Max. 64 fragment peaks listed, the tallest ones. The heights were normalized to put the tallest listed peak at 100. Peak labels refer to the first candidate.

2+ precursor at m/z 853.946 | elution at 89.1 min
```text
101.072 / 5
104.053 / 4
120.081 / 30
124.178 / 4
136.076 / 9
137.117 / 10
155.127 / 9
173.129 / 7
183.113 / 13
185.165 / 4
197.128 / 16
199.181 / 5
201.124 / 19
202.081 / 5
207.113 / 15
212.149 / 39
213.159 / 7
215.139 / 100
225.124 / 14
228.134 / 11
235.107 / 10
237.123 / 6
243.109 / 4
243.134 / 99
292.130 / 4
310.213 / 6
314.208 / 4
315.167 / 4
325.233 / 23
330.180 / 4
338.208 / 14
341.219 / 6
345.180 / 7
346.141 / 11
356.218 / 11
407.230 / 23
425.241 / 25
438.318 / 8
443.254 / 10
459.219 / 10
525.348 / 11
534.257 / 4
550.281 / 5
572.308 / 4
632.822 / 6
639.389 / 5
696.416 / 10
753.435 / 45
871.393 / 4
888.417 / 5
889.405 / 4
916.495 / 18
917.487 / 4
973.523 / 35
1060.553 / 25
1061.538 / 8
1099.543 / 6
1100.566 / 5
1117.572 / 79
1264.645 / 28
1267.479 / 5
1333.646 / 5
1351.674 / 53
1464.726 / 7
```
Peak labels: 120.081 is immonium F, 136.076 is immonium Y, 137.117 is y1-H2O, 155.127 is y1, 173.129 is int(IS-CO), 183.113 is int(IS-H2O), 201.124 is int(IS), 202.081 is int(NS), 207.113 is int(SF-CO), 212.149 is y2, 215.139 is a2, 225.124 is b2-H2O, 235.107 is int(SF), 243.134 is b2, 292.130 is int(SFG), 314.208 is int(IIS), 315.167 is int(NSL), 325.233 is y3, 338.208 is b3-H2O, 356.218 is b3, 425.241 is b4-H2O, 438.318 is y4, 443.254 is b4, 525.348 is y5, 550.281 is y12-H2O(2+), 572.308 is b5-H2O, 632.822 is y13(2+), 639.389 is y6, 696.416 is y7, 753.435 is y8, 916.495 is y9, 973.523 is y10, 1060.553 is y11, 1117.572 is y12, 1264.645 is y13, 1351.674 is y14
Top candidate: EIISFGSGYGGNSLLGK[Label:13C(6)15N(2)] (confident, 99%)
Monoisotopic mass: 1705.8766 Da | Intensity explained: 81% | Cleavages seen: 15 of 16 | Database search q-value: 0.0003

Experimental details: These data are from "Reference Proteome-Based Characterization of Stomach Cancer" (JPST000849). Sample origin: Homo sapiens. The protease here was trypsin. Peptides were fragmented with HCD and the spectra were recorded on Q Exactive.